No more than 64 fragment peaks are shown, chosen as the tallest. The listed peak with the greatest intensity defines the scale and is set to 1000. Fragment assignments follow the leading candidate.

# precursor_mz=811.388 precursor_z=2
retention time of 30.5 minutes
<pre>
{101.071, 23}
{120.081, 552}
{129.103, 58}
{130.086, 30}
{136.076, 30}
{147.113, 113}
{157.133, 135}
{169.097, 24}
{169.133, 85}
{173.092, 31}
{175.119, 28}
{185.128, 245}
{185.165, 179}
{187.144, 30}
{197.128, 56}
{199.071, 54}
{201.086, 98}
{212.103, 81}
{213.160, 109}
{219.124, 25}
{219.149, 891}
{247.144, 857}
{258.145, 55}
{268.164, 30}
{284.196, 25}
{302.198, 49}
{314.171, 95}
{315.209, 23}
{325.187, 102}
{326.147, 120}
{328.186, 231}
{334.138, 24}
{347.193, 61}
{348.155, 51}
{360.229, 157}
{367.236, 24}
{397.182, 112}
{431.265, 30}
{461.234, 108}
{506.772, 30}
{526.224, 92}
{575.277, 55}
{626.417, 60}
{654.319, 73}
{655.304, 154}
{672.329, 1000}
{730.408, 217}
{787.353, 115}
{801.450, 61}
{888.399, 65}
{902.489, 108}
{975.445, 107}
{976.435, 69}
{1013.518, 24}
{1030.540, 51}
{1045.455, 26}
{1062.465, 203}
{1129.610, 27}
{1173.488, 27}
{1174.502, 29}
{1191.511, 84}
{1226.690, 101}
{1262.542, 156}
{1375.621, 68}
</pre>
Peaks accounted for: 147.113 y1, 347.193 y3, 461.234 y4, 575.277 y5, 672.329 y6, 787.353 y7, 888.399 y8, 975.445 y9, 1062.465 y10, 1191.511 y11, 1262.542 y12, 1375.621 y13, 247.144 b2, 360.229 b3, 431.265 b4, 129.103 y1-H2O, 130.086 y1-NH3, 258.145 y2-H2O, 654.319 y6-H2O, 655.304 y6-NH3, 1045.455 y10-NH3, 1173.488 y11-H2O, 219.149 a2, 157.133 internal IA-CO, 173.092 internal AE-CO, 185.128 internal IA, 185.165 internal VI-CO, 201.086 internal AE, 212.103 internal PN, 213.160 internal VI, 284.196 internal VIA, 314.171 internal IAE, 326.147 internal PNN, 397.182 internal PNNA, 526.224 internal PNNAE, 120.081 F immonium
Putative IDs:
- FVIAESSTDPNNAEK (secure)
Monoisotopic mass: 1620.7631 Da
Backbone bonds with an ion: 12 of 14
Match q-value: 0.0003
Source protein: Uncharacterized protein (PTTT1_LOCUS9026, A0A8J9S419)
Order taken from the database: F1-V2, A13-E14

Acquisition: This sample is of Phaeodactylum tricornutum origin. Experimental condition: strain: Pt1 CCMP2561; material: cells; time: 7 days. Protein digestion was performed with trypsin. MS instrument: Q Exactive HF | fragmentation: HCD.